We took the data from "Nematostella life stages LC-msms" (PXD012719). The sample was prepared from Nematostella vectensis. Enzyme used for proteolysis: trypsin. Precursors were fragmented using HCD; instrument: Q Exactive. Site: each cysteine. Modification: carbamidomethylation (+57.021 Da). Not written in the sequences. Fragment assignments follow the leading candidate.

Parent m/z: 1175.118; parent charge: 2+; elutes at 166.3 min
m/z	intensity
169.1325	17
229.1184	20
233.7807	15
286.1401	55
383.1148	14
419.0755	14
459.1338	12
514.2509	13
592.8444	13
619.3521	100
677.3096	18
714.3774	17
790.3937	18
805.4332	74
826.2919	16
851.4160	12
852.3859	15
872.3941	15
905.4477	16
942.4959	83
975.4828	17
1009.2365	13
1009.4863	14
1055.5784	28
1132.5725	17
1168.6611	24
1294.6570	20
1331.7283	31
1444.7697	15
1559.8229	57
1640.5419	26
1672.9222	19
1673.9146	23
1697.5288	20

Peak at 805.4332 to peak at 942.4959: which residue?
Between the peaks lies a gap of 137.0627, matching histidine (H), for which the residue mass is 137.0589.

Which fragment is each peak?
y5 = 619.3521 | y6 +W = 805.4332 | y7 +H = 942.4959 | y8 +I = 1055.5784 | y9 +L = 1168.6611 | y10 +Y = 1331.7283 | y12 +DL = 1559.8229 | y13 +L = 1672.9222 | b2 +DL = 229.1184 | b3 +G = 286.1401 | b5 +LD = 514.2509 | b6 +Y = 677.3096 | b7 +L = 790.3937 | b11 = 1294.6570 | y13 iso1 = 1673.9146

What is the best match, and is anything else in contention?
DLGLDYLDLYLIHWPLSFR (99%)